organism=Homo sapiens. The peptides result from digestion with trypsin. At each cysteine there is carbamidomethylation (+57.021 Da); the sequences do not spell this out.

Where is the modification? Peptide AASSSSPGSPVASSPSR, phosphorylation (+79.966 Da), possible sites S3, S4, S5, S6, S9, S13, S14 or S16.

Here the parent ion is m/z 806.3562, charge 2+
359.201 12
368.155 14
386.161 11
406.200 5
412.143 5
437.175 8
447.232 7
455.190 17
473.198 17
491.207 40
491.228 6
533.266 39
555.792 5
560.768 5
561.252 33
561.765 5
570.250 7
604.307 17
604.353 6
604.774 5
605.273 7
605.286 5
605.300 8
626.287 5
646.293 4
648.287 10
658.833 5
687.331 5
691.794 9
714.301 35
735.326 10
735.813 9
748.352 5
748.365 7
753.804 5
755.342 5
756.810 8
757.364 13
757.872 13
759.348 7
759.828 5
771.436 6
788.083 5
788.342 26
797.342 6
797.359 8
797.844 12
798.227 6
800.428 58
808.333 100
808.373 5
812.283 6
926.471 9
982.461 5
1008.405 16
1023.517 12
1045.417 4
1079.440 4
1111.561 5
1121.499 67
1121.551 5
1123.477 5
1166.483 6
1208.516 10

The answer is S9, corresponding to AASSSSPGS[Phospho]PVASSPSR. The ions b6 at 491.207, y11^2 at 561.252 and y11 at 1121.499 fit S9 and not S6. Compatible with b6 at 491.207, y11^2 at 561.252 and y11 at 1121.499: S9. Not compatible: S5. A modification at S9 accounts for y5 at 533.266, y6 at 604.307 and y8 at 800.428, whereas one at S13 does not.

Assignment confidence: high, 99%
Assigned peaks:
359.201 y3 +PSR
533.266 y5 +SS
604.307 y6 +A
800.428 y8 +PV
1121.499 y11 +PGS[Phospho]
561.252 y11^2
1208.516 y12 +S
604.774 y12^2
648.287 y13^2 +S
691.794 y14^2 +S
735.326 y15^2 +S
491.207 b6
812.283 b9 +PGS[Phospho]
1008.405 b11 +PV
1079.440 b12 +A
1166.483 b13 +S
926.471 y10-98
1023.517 y11-98
386.161 b5-18
473.198 b6-18
570.250 b7-18
714.301 b9-98
757.364 precursor-98^2
797.342 precursor-18^2
797.844 precursor-17^2
757.872 precursor-98^2+i